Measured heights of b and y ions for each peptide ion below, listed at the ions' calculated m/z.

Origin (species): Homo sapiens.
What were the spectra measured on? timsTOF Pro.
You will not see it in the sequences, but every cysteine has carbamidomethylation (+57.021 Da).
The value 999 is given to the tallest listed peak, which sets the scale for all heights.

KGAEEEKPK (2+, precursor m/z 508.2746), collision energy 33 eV
244.166 646 y2
644.289 694 b6
759.388 576 y6
772.384 294 b7
830.425 987 y7
887.447 999 y8

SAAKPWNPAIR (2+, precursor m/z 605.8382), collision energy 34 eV
455.261 742 b5
456.293 999 y4
756.415 424 y6
853.468 442 y7
981.563 575 y8
1052.600 460 y9

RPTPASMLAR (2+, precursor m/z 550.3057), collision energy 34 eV
610.331 787 b6
741.371 799 b7
745.403 999 y7
846.450 712 y8
854.455 799 b8
925.492 712 b9
943.503 937 y9

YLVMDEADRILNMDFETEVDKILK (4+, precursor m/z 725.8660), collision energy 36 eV
277.155 999 b2
373.281 509 y3
501.376 820 y4
547.253 631 b9^2
611.340 782 y10^2
616.403 575 y5
668.853 942 y11^2
715.471 688 y6
734.374 971 y12^2
822.370 254 b7
844.514 999 y7
847.937 669 y14^2
945.562 537 y8
1074.604 707 y9
1075.562 575 y18^2
1093.498 613 b9
1140.083 424 y19^2
1263.117 556 y21^2
1336.699 377 y11